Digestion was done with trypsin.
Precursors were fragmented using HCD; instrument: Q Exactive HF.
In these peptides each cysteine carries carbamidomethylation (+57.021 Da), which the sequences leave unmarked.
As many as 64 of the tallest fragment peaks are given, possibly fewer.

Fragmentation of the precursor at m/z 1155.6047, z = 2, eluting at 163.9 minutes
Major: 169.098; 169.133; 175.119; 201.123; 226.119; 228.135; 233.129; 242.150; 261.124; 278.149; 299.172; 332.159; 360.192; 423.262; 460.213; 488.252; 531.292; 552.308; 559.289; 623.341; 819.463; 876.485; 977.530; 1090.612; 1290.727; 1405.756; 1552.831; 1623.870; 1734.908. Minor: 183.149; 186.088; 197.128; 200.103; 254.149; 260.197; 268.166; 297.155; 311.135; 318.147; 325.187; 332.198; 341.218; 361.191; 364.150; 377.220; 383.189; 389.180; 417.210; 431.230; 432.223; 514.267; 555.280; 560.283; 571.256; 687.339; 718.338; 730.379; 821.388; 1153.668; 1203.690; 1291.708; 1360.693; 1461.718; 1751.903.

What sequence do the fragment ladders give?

Precursor (2+) at m/z 1155.6047: neutral mass 2309.195 Da.

y series, reading in from the C-terminus, initial value water plus a proton (19.018):
y2 260.197: +241.179 = maybe K + L/I; order not shown
y3 423.262: +163.065 = Y
y4 552.308: +129.046 = E
y5 623.341: +71.033 = A
y7 819.463: +196.122 = maybe P + V; order not shown
y8 876.485: +57.022 = G
y9 977.530: +101.045 = T
y10 1090.612: +113.082 = L/I
y11 1203.690: +113.078 = L/I
y12 1290.727: +87.037 = S
y13 1405.756: +115.029 = D
y14 1552.831: +147.075 = F
y15 1623.870: +71.039 = A
MH+ exceeds the last y ion by 686.33, corresponding to a gap (residues unknown)

In the b series, reading runs from the N-terminus and begins at a proton (1.007):
b(n) 200.103: +199.096 = maybe A + Q; order not shown
b(n) 297.155: +97.052 = P
b(n) 460.213: +163.058 = Y
b(n) 559.289: +99.076 = V
b(n) 687.339: +128.050 = Q

What the steps support is <199.096>PYVQAFDSLLTG<196.122>AEY<241.179>; they leave the rest open. Each L may be isoleucine.

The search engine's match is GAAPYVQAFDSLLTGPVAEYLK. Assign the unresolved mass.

The gap of 199.096 is GAA, calculated 199.096.
The gap of 196.122 is PV, calculated 196.121.
The gap of 241.179 is LK, calculated 241.179.
Peptide mass: 2309.194 Da (calculated).

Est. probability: 99%
Annotation: y9 = 977.530, y8 = 876.485, int PYV = 360.192, int PYVQ = 488.252, b6 = 559.289, y7 = 819.463, y10 = 1090.612, y14 = 1552.831, y12 = 1290.727, y15 = 1623.870, y5 = 623.341, y16-NH3 = 1734.908, y13 = 1405.756, y3 = 423.262, b5 = 460.213, a6 = 531.292, y4 = 552.308, int APY = 332.159, int VQA = 299.172, int GPV = 254.149, a5 = 432.223, b3 = 200.103, int AEY = 364.150, y11 = 1203.690, y2 = 260.197, int PVA = 268.166, int GPVA = 325.187, b4 = 297.155, int APYV = 431.230, y16 = 1751.903, b7 = 687.339